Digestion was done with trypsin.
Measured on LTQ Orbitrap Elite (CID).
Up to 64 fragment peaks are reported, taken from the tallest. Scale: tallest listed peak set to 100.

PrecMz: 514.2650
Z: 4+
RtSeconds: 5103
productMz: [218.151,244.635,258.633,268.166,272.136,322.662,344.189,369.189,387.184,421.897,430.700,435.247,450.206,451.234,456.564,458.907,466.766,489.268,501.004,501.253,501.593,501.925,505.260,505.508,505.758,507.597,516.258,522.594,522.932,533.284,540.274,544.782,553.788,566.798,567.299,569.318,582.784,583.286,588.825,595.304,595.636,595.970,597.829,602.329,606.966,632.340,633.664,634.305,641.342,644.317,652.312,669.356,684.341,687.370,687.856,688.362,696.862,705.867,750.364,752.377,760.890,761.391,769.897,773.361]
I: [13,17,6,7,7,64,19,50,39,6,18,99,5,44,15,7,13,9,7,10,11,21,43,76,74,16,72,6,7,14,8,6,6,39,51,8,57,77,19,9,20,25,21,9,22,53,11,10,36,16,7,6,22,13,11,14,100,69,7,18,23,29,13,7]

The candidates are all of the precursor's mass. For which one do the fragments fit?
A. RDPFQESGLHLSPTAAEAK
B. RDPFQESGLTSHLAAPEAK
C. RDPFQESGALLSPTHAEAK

A, RDPFQESGLHLSPTAAEAK. The matched b and y ions number 21 for A, 15 for B and 16 for C.

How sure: 0.99
Fragment annotation: y2 (218.151); b4++ (258.633); b2 (272.136); b5++ (322.662); y7++ (344.189); b3 (369.189); b6++ (387.184); b7++ (430.700); b8-H2O++ (450.206); b12+++ (456.564); y5 (489.268); b4 (516.258); b14+++ (522.594); b14+++ 13C (522.932); y11++ (569.318); y12-H2O++ (588.825); y12++ (597.829); y13-H2O++ (632.340); y13++ (641.342); b5 (644.317); y7-H2O (669.356); b12++ (684.341); y7 (687.370); y14-H2O++ (696.862); y14++ (705.867); y15-H2O++ (760.890); y15-H2O++ 13C (761.391); y15++ (769.897); b6 (773.361)